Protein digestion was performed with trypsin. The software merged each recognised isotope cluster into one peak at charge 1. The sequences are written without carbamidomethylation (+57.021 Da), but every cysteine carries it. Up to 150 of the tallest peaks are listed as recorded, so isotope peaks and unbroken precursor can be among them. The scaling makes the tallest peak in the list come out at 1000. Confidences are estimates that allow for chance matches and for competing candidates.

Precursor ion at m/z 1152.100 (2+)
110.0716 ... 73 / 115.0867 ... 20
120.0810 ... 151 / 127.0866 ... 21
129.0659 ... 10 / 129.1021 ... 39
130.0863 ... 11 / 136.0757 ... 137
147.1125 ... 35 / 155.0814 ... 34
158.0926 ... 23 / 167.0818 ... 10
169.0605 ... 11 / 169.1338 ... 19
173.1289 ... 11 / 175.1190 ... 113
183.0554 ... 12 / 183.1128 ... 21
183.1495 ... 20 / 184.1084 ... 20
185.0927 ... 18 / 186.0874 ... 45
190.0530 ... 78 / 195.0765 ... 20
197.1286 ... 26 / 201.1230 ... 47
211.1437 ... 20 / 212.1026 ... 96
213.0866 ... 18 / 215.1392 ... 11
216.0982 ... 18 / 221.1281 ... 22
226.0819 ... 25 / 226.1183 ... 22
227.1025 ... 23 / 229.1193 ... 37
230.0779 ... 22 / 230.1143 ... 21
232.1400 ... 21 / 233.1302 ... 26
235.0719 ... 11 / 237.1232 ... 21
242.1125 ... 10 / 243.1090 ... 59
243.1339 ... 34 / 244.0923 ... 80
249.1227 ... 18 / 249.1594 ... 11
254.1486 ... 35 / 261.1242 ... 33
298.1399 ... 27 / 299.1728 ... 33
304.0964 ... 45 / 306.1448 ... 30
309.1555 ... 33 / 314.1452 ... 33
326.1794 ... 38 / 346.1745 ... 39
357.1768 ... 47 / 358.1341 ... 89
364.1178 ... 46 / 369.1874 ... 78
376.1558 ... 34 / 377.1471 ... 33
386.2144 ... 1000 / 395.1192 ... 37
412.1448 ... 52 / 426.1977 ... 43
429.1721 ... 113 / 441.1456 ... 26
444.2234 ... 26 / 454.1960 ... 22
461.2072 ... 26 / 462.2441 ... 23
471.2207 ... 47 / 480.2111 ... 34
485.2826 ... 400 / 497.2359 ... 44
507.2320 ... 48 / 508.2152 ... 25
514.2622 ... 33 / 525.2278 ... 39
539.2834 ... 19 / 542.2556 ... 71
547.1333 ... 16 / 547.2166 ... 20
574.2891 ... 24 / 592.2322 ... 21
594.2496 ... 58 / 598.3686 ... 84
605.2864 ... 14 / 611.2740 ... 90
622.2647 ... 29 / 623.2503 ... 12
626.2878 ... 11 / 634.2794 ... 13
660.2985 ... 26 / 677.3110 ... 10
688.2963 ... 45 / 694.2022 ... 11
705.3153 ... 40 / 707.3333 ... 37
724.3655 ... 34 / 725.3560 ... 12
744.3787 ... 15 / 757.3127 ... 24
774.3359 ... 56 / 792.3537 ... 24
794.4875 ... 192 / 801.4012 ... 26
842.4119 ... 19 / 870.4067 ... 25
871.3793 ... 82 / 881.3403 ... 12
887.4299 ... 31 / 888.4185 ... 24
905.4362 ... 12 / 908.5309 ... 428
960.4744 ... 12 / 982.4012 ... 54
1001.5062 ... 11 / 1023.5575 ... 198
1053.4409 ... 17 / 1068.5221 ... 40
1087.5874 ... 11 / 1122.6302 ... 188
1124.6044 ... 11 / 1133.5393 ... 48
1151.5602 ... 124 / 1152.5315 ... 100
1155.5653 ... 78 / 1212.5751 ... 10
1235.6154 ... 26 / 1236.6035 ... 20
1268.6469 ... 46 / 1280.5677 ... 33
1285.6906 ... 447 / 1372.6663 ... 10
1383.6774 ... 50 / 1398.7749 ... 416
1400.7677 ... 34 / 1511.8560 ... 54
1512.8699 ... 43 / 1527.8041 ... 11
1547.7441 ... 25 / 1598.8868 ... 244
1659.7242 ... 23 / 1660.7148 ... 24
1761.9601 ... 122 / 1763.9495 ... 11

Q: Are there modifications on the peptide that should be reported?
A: Nope.

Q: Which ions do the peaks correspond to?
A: 175.1190 [y1] | 232.1400 [y2] | 386.2144 [y4] | 485.2826 [y5] | 598.3686 [y6] | 794.4875 [y8] | 908.5309 [y9] | 1023.5575 [y10] | 1122.6302 [y11] | 1285.6906 [y12] | 1398.7749 [y13] | 1511.8560 [y14] | 1598.8868 [y15] | 1761.9601 [y16] | 186.0874 [b2] | 314.1452 [b3] | 429.1721 [b4] | 542.2556 [b5] | 705.3153 [b6] | 792.3537 [b7] | 905.4362 [b8] | 369.1874 [y4-NH3] | 169.0605 [b2-NH3] | 412.1448 [b4-NH3] | 525.2278 [b5-NH3] | 688.2963 [b6-NH3] | 774.3359 [b7-H2O] | 887.4299 [b8-H2O] | 158.0926 [a2] | 514.2622 [a5] | 127.0866 [int. PG-CO] | 155.0814 [int. PG] | 169.1338 [int. PV-CO] | 173.1289 [int. SI-CO] | 183.1128 [int. SI-H2O] | 184.1084 [int. NP-CO] | 197.1286 [int. PV] | 201.1230 [int. SI] | 212.1026 [int. NP] | 216.0982 [int. QD-CO] | 229.1193 [int. DL] | 230.0779 [int. DN] | 243.1090 [int. NQ] | 244.0923 [int. QD] | 254.1486 [int. VPG] | 357.1768 [int. QDL] | 358.1341 [int. NQD] | 426.1977 [int. VDNP] | 471.2207 [int. NQDL] | 136.0757 [immonium Y] | 1512.8699 [y14 isotope]

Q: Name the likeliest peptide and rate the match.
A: ANQDLYSIIYVDNPVIVPGGR
Probability: 99%

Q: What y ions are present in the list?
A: y1, y2, y4, y5, y6, y8, y9, y10, y11, y12, y13, y14, y15 and y16.

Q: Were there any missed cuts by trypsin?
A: None were missed.